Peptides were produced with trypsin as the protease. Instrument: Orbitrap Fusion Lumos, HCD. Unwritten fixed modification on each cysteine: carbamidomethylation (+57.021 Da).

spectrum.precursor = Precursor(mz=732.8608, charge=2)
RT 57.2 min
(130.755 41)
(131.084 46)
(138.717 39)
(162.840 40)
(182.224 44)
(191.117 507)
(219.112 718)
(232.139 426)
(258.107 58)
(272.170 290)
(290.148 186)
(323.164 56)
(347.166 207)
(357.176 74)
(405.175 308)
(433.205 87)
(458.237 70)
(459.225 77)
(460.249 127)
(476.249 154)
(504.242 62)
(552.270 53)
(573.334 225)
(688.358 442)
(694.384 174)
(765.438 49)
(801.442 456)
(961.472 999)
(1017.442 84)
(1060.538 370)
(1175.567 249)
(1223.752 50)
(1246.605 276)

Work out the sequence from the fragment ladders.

The neutral mass of the precursor (m/z 732.8608, 2+) is 1463.707 Da.

The y ladder begins at 19.018 (water plus a proton) and is read from the C-terminus:
y2 232.139: +213.121 = a gap that fits G + R, or N + V (order open)
y3 347.166: +115.027 = D
y4 460.249: +113.083 = L/I
y5 573.334: +113.085 = L/I
y6 688.358: +115.024 = D
y7 801.442: +113.084 = L/I
y8 961.472: +160.030 = C(+57.02)
y9 1060.538: +99.066 = V
y10 1175.567: +115.029 = D
y11 1246.605: +71.038 = A
Taking the last y ion from MH+ leaves 218.11 = a gap that fits A + F (order open)

Reading from the N-terminal end, the b series starts at a proton (1.007):
b2 219.112: +218.105 = a gap that fits A + F (order open)
b3 290.148: +71.036 = A
b4 405.175: +115.027 = D
b5 504.242: +99.067 = V

What the steps support is <gap 218.105>ADVCLDLLD<gap 213.121>; they leave the rest open. Any L could be I.

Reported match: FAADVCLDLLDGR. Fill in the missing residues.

Gap 218.105 -> FA (218.106)
Gap 213.121 -> GR (213.123)
Whole peptide: calculated 1463.708 Da, measured 1463.707.

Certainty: 0.99
Marked peaks: 961.472 y8, 219.112 b2, 191.117 a2, 801.442 y7, 688.358 y6, 232.139 y2, 1060.538 y9, 405.175 b4, 1246.605 y11, 1175.567 y10, 573.334 y5, 347.166 y3, 290.148 b3, 476.249 a5, 460.249 y4, 357.176 int. AADV, 504.242 b5, 258.107 int. AAD